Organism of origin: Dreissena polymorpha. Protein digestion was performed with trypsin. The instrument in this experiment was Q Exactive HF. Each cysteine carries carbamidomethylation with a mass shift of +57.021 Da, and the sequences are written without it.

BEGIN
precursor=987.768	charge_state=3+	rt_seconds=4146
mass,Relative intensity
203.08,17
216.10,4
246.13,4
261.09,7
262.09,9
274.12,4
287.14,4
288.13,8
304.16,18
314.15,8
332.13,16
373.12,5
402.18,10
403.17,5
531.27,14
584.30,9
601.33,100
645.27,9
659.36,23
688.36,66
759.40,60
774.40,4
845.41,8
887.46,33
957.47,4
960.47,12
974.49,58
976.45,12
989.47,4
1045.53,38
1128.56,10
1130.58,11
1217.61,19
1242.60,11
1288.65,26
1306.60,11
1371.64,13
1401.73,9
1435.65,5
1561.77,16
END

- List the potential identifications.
  1) AMEAGGQTTFCLQMENM[+15.9949]ASQASPSIER, near certain

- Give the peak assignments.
  304.16 y2, 601.33 y5, 688.36 y6, 759.40 y7, 887.46 y8, 974.49 y9, 1045.53 y10, 1306.60 y12, 1435.65 y13, 203.08 b2, 332.13 b3, 403.17 b4, 645.27 b7, 287.14 y2-NH3, 584.30 y5-NH3, 957.47 y9-NH3, 1242.60 y12-CH4SO, 216.10 int. SQ, 246.13 int. CL-CO, 261.09 int. ME, 262.09 int. NM[+15.9949], 274.12 int. CL, 314.15 int. AGGQ, 402.18 int. CLQ

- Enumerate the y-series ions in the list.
  y2, y5, y6, y7, y8, y9, y10, y12 and y13.

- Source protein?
  Uncharacterized protein (DPMN_108185, A0A9D4K8L4), residues 4 to 30.

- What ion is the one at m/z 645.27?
  Peak m/z 645.27 -> b7: the first 7 residues (AMEAGGQ), charge 1+.